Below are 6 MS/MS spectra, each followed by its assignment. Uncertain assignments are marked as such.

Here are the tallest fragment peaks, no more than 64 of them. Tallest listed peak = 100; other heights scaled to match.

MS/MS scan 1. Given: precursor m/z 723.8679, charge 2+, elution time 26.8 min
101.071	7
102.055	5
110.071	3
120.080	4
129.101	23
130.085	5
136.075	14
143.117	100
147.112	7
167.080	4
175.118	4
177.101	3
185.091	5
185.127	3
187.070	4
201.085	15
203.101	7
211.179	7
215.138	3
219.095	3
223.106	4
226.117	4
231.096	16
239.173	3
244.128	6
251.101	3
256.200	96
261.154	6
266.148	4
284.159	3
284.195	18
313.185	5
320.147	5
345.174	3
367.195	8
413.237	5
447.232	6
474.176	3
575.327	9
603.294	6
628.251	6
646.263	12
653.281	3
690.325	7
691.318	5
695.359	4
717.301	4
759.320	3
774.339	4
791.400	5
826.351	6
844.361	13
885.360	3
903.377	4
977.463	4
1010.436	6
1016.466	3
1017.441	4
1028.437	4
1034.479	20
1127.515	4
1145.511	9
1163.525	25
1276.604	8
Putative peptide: [+57.0215]-LLEGGETDKWNK, probability 90%
Fragment matches: imm E = 102.055 | y1-H2O = 129.101 | y1-NH3 = 130.085 | a1 = 143.117 | y1 = 147.112 | EG internal = 187.070 | ET-CO internal = 203.101 | ET internal = 231.096 | y2-NH3 = 244.128 | a2 = 256.200 | y2 = 261.154 | b2 = 284.195 | TDK internal = 345.174 | b3 = 413.237 | y3 = 447.232 | y4 = 575.327 | y6 = 791.400 | y8 = 977.463 | y9-H2O = 1016.466 | y9 = 1034.479 | y10-H2O = 1145.511 | y10 = 1163.525 | y11 = 1276.604

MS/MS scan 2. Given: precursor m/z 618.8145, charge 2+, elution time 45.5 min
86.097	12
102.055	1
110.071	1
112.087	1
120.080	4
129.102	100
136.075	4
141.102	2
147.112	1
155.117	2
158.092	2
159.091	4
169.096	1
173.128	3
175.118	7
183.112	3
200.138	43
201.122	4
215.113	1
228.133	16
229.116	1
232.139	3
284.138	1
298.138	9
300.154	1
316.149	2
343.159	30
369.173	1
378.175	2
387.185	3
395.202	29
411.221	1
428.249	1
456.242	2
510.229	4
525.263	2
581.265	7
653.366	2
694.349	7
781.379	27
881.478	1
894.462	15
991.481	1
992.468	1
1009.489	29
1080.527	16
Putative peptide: [+57.0215]-VADISLADYGR, probability 80%
Fragment matches: imm L/I = 86.097 | imm R-NH3 = 112.087 | a1 = 129.102 | imm Y = 136.075 | y1-NH3 = 158.092 | IS-CO internal = 173.128 | y1 = 175.118 | IS-H2O internal = 183.112 | a2 = 200.138 | IS internal = 201.122 | y2-NH3 = 215.113 | b2 = 228.133 | DI internal = 229.116 | y2 = 232.139 | DIS-H2O internal = 298.138 | ADI internal = 300.154 | DIS internal = 316.149 | b3 = 343.159 | y3-NH3 = 378.175 | ADIS internal = 387.185 | y3 = 395.202 | a4 = 428.249 | b4 = 456.242 | y4 = 510.229 | b5-H2O = 525.263 | y5 = 581.265 | y6 = 694.349 | y7 = 781.379 | y8 = 894.462 | y9-H2O = 991.481 | y9-NH3 = 992.468 | y9 = 1009.489 | y10 = 1080.527

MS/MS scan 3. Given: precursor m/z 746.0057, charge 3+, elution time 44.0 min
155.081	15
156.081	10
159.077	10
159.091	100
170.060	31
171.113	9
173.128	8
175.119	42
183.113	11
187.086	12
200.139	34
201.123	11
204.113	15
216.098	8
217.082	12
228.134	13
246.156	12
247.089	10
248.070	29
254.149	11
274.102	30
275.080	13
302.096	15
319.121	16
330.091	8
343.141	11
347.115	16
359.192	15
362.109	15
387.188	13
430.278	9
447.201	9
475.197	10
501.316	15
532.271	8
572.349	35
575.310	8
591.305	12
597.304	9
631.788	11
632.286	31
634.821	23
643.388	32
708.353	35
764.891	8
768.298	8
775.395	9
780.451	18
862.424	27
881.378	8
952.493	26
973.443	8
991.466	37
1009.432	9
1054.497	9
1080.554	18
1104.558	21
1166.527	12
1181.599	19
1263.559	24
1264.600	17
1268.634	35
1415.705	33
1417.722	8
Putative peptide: WC[+57.0215]SC[+57.0215]NIFSTQD[+57.0215]HAAAAIAR, probability 80% or WC[+57.0215]SC[+57.0215]NIFSTQDH[+57.0215]AAAAIAR, probability 10%
The peaks do not settle the modification site.
Fragment matches for the leading candidate: imm W = 159.091 | y1 = 175.119 | NI-CO internal = 200.139 | NI internal = 228.134 | y2 = 246.156 | C[+57.0215]S internal = 248.070 | C[+57.0215]N internal = 275.080 | a2 = 319.121 | b2 = 347.115 | y4 = 430.278 | SC[+57.0215]NI internal = 475.197 | y5 = 501.316 | y10-NH3++ = 532.271 | y6 = 572.349 | y11++ = 591.305 | y12++ = 634.821 | y7 = 643.388 | y13++ = 708.353 | y14++ = 764.891 | y8 = 780.451 | y9 = 952.493 | y10 = 1080.554 | y11 = 1181.599 | y12 = 1268.634 | y13 = 1415.705

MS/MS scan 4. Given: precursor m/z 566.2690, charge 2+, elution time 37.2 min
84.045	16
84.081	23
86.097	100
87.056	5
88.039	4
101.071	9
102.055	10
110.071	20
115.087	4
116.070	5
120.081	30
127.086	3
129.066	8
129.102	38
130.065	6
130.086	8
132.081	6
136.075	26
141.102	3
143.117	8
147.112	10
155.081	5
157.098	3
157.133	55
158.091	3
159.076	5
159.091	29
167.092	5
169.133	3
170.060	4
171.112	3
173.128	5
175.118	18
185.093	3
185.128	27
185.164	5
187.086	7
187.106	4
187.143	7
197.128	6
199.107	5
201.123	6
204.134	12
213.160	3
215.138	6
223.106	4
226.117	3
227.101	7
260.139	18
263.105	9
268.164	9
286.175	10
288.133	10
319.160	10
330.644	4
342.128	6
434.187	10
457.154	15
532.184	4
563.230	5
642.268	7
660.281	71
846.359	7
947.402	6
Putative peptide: AITWPEDDGK, probability 99%
Fragment matches: imm E-H2O = 84.045 | imm K-NH3 = 84.081 | imm L/I = 86.097 | imm D = 88.039 | imm E = 102.055 | y1-H2O = 129.102 | y1-NH3 = 130.086 | y1 = 147.112 | a2 = 157.133 | imm W = 159.091 | b2 = 185.128 | y2-NH3 = 187.106 | IT-CO internal = 187.143 | IT-H2O internal = 197.128 | PE-CO internal = 199.107 | y2 = 204.134 | IT internal = 215.138 | PE internal = 227.101 | TW-CO internal = 260.139 | b3-H2O = 268.164 | b3 = 286.175 | TW internal = 288.133 | y3 = 319.160 | y6++ = 330.644 | PED internal = 342.128 | y4 = 434.187 | PEDD internal = 457.154 | y5 = 563.230 | y6-H2O = 642.268 | y6 = 660.281 | y7 = 846.359 | y8 = 947.402

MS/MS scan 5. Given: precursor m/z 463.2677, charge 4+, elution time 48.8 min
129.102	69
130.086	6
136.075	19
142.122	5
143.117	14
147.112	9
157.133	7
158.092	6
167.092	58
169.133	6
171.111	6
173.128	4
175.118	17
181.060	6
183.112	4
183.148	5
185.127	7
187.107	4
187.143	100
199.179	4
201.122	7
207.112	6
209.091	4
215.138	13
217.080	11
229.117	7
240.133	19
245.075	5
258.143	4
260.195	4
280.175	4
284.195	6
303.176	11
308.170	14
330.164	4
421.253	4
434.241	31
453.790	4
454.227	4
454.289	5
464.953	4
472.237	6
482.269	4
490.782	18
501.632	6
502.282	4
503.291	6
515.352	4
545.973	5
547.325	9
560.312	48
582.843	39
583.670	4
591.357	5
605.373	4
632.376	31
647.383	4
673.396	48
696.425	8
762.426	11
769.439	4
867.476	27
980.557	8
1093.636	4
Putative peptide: TLDEKVALLH[+57.0215]LGSLGAR, probability 90%
Fragment matches: VA-CO internal = 143.117 | AL-CO internal = 157.133 | y1-NH3 = 158.092 | VA internal = 171.111 | SL-CO internal = 173.128 | y1 = 175.118 | SL-H2O internal = 183.112 | AL internal = 185.127 | a2 = 187.143 | SL internal = 201.122 | b2 = 215.138 | DE-CO internal = 217.080 | LD internal = 229.117 | EK-H2O internal = 240.133 | DE internal = 245.075 | EK internal = 258.143 | LH[+57.0215]-CO internal = 280.175 | VAL internal = 284.195 | y3 = 303.176 | LH[+57.0215] internal = 308.170 | b3 = 330.164 | LLH[+57.0215] internal = 421.253 | y8++ = 434.241 | DEKV internal = 472.237 | y9-NH3++ = 482.269 | y9++ = 490.782 | y5 = 503.291 | y15+++ = 545.973 | y10++ = 547.325 | y6 = 560.312 | y11++ = 582.843 | y16+++ = 583.670 | y12++ = 632.376 | y7 = 673.396 | y13++ = 696.425 | y8 = 867.476 | y9 = 980.557 | y10 = 1093.636

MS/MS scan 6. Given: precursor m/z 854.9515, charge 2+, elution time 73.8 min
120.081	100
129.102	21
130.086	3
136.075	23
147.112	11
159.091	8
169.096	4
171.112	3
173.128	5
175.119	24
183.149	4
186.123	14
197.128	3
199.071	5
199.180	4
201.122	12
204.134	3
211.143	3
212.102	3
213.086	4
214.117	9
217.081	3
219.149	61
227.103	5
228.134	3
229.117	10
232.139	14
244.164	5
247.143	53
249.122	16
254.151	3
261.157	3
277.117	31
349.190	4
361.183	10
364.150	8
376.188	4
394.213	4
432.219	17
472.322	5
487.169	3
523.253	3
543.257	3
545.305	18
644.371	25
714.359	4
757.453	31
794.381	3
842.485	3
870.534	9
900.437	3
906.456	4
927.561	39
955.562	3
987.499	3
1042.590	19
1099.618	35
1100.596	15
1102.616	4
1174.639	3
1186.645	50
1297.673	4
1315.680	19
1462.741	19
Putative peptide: FVFESGN[+0.9840]GIIVLAEGR, probability 99%
Fragment matches: imm F = 120.081 | GI internal = 171.112 | y1 = 175.119 | ES-H2O internal = 199.071 | ES internal = 217.081 | a2 = 219.149 | y2 = 232.139 | b2 = 247.143 | FE-CO internal = 249.122 | FE internal = 277.117 | y3 = 361.183 | FES internal = 364.150 | VFE internal = 376.188 | b3 = 394.213 | y4 = 432.219 | b4 = 523.253 | y5 = 545.305 | y6 = 644.371 | y7 = 757.453 | y8 = 870.534 | y9 = 927.561 | y10 = 1042.590 | y11 = 1099.618 | y12 = 1186.645 | y13-H2O = 1297.673 | y13 = 1315.680 | y14 = 1462.741

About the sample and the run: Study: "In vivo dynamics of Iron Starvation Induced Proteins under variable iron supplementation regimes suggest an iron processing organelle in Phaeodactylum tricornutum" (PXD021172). Sample: Phaeodactylum tricornutum. Experimental condition: material: cells. The protease used was trypsin. For these measurements the instrument was Q Exactive Plus.